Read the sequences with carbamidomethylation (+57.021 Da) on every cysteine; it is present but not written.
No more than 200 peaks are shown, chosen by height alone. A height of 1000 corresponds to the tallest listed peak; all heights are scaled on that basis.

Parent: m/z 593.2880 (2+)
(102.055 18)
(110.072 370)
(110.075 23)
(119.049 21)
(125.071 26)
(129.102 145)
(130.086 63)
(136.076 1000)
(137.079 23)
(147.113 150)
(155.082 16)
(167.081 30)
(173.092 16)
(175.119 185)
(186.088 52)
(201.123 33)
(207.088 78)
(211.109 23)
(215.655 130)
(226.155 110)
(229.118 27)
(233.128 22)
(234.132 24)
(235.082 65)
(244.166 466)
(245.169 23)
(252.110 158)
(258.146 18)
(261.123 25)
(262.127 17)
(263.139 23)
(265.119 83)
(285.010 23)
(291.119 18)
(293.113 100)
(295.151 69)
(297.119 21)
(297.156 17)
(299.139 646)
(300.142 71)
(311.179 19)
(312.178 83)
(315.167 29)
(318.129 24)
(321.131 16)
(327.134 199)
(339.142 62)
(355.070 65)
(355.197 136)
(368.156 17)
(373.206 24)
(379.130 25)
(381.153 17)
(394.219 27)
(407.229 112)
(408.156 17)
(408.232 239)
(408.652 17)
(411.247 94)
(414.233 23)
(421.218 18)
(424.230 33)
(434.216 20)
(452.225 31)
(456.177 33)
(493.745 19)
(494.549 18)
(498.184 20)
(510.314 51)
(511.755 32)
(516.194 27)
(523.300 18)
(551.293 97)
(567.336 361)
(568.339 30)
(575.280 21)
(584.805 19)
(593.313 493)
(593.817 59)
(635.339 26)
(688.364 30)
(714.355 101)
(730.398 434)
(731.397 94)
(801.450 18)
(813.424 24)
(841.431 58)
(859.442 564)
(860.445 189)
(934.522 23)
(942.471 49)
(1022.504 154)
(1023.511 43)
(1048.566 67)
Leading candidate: YYEYGVVHR
Match probability: 0.99
Bonds covered: 8 of 8 | Order not shown by the fragments: none
Matched peaks: 102.055 immonium E, 110.072 immonium H, 136.076 immonium Y, 137.079 immonium Y 13C, 175.119 y1, 265.119 internal YE-CO, 293.113 internal YE, 295.151 y2-NH3, 299.139 a2, 300.142 a2 13C, 312.178 y2, 327.134 b2, 394.219 y3-NH3, 411.247 y3, 421.218 y7-H2O^2, 456.177 b3, 510.314 y4, 511.755 y8^2, 567.336 y5, 568.339 y5 13C, 730.398 y6, 731.397 y6 13C, 841.431 y7-H2O, 859.442 y7, 860.445 y7 13C, 1022.504 y8, 1023.511 y8 13C
Likely co-fragmented peptide: HNSIVYVEPK (2+, m/z 593.32): 147.113 y1, 244.166 y2, 252.110 b2, 339.142 b3, 373.206 y3, 452.225 b4, 551.293 b5, 635.339 y5, 714.355 b6, 813.424 b7, 934.522 y8, 942.471 b8, 1048.566 y9

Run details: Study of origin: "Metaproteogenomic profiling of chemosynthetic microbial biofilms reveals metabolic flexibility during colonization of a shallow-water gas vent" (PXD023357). The sample: organism: microbial mat metagenome (Epsilon- and Gammaproteobacteria); material: filamentous microbial biofilm; setting: shallow-water marine gas vent, about 3 m depth; extract: total protein, Laemmli buffer and urea, in-gel trypsin digest; method: label-free nanoLC-MS/MS, C18, Q Exactive HF, data-dependent acquisition. Proteolysis was carried out with trypsin.